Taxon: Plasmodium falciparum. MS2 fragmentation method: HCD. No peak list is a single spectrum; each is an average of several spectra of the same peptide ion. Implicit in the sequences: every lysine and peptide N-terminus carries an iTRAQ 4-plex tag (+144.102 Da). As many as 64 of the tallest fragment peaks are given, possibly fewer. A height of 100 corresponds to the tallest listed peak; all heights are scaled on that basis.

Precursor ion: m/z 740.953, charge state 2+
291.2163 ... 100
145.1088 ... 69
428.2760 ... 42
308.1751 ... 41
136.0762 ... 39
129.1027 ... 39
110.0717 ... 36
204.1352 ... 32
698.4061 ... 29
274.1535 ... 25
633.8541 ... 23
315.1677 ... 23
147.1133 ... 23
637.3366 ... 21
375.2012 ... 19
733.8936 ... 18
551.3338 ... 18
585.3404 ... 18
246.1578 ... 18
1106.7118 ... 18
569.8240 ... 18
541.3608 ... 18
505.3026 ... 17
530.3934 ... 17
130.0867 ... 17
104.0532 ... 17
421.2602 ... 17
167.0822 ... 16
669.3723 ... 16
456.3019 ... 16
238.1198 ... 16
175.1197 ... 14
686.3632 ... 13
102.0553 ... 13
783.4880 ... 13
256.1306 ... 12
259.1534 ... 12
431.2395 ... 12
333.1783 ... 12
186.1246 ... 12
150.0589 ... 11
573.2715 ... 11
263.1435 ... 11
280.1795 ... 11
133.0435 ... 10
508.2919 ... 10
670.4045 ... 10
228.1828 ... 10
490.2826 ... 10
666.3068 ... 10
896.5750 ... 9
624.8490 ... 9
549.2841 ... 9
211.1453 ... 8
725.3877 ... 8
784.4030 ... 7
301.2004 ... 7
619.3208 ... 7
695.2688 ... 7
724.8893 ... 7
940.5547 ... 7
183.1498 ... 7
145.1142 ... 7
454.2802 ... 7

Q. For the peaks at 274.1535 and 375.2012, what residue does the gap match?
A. Between the peaks lies a gap of 101.0477, matching threonine (T), for which the residue mass is 101.0477.

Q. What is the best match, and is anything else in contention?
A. ETPIIIEIHK
Match confidence: confident, 99%

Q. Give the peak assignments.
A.
- 291.22: y1+
- 145.11: intact tag
- 428.28: y2+
- 110.07: imm H
- 274.15: b1+
- 375.20: b2+
- 585.34: b4+
- 246.16: a1+
- 1106.71: y8+
- 541.36: y3+
- 102.06: imm E
- 783.49: y5+
- 670.40: y4+
- 896.58: y6+
- 940.55: b7+

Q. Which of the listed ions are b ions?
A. b1, b2, b4 and b7.

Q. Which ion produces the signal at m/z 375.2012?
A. Assignment for m/z 375.2012: b2+, i.e. the first 2 residues (ET), charge 1+.

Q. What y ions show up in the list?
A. y1, y2, y3, y4, y5, y6 and y8.